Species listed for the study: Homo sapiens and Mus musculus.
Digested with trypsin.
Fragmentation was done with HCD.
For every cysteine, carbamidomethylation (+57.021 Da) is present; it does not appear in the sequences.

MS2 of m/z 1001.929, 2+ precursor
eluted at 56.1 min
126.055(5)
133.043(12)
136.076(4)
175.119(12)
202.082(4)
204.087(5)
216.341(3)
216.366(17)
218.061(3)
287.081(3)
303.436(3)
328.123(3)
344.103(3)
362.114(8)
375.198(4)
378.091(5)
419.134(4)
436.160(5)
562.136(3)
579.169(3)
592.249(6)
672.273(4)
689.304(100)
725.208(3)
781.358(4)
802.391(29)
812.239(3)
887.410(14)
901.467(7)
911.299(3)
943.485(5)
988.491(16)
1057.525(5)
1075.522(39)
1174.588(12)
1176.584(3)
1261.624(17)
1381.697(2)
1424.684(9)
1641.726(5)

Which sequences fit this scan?
* NSCGCYSVSSVLPGCAER 0.99

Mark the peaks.
y1 = 175.119; y3 = 375.198; y5 = 592.249; y6 = 689.304; y7 = 802.391; y8 = 901.467; y9 = 988.491; y10 = 1075.522; y11 = 1174.588; y12 = 1261.624; y13 = 1424.684; y15 = 1641.726; b2 = 202.082; b3 = 362.114; b4 = 419.134; b5 = 579.169; y6-NH3 = 672.273; b3-H2O = 344.103; b5-NH3 = 562.136; b6-NH3 = 725.208; b7-NH3 = 812.239; b8-NH3 = 911.299; int(CG) = 218.061; int(CGC) = 378.091; imm(C(cam)) = 133.043; imm(Y) = 136.076

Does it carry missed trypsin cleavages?
No.